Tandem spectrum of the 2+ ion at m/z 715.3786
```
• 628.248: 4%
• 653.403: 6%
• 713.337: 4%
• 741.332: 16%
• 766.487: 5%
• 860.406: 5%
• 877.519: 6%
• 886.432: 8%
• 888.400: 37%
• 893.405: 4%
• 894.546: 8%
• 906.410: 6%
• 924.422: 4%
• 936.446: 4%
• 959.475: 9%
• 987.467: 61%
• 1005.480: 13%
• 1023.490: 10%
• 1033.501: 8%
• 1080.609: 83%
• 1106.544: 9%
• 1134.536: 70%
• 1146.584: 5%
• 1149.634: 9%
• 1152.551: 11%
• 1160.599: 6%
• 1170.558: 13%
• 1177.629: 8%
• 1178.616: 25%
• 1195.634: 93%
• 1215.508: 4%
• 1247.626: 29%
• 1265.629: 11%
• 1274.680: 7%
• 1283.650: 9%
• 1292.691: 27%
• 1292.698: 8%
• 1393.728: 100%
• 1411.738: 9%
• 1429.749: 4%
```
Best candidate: HPN[+0.9840]GEQIFVFLK
Est. probability: 0.99
Modified residues: deamidation on N3
Formula: C68H100N16O18
Share of listed intensity explained: 46%
Protein match: Cupin type-2 domain-containing protein (CD630_18800, Q187J3)
Residues: 50-61
Protein's organism: Clostridioides difficile
Order taken from the database: G4-E5
Labelled peaks:
1195.634  y10
1080.609  y9
1292.691  y11
1178.616  y10-NH3
1005.480  b9-H2O
1170.558  b10
1152.551  b10-H2O
1265.629  b11-H2O
1023.490  b9
1283.650  b11
894.546  y7
1177.629  y10-H2O
1274.680  y11-H2O
653.403  y5
877.519  y7-NH3
906.410  b8-H2O
766.487  y6
1429.749  p
924.422  b8

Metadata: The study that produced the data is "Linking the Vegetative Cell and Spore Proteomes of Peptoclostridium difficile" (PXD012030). Organism of origin: Clostridioides difficile 630. Sample details: strain: 630; method: 15N metabolic labelling; ZIC-HILIC fractionation; nanoLC FT-ICR MS/MS. Enzyme: trypsin.